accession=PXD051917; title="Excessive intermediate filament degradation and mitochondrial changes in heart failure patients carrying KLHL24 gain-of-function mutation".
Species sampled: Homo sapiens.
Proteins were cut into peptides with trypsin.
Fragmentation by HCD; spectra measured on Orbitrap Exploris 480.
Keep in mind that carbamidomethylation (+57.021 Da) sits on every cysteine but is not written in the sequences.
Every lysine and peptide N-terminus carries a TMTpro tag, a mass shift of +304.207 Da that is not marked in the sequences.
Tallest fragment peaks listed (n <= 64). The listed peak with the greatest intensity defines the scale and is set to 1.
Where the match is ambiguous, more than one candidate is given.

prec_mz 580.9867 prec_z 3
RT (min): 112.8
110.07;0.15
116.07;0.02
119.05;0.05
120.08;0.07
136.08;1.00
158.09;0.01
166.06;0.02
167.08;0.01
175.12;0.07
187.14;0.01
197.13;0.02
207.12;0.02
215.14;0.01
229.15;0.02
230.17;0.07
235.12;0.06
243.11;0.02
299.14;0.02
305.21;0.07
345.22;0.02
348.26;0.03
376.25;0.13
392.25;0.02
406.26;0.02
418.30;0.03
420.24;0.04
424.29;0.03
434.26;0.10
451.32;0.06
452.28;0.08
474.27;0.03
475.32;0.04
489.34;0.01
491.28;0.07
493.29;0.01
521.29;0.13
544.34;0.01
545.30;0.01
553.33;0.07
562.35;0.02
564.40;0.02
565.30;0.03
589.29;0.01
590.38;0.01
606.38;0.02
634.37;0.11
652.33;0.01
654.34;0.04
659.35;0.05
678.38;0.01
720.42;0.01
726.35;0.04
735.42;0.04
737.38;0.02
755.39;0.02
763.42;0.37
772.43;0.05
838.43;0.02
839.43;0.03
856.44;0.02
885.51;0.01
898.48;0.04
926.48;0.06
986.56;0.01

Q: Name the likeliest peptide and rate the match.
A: DAYTTLLNQLER
Match confidence: 99%

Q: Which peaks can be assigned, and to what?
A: 136.08 = Y immonium; 158.09 = y1-17; 175.12 = y1; 187.14 = internal-TL-28; 197.13 = internal-TL-18; 215.14 = internal-TL; 243.11 = internal-NQ; 305.21 = whole tag; 392.25 = a1; 420.24 = b1; 434.26 = y7-18(2+); 491.28 = b2; 545.30 = y4; 654.34 = b3; 659.35 = y5; 737.38 = b4-18; 755.39 = b4; 772.43 = y6; 838.43 = b5-18; 856.44 = b5; 885.51 = y7; 986.56 = y8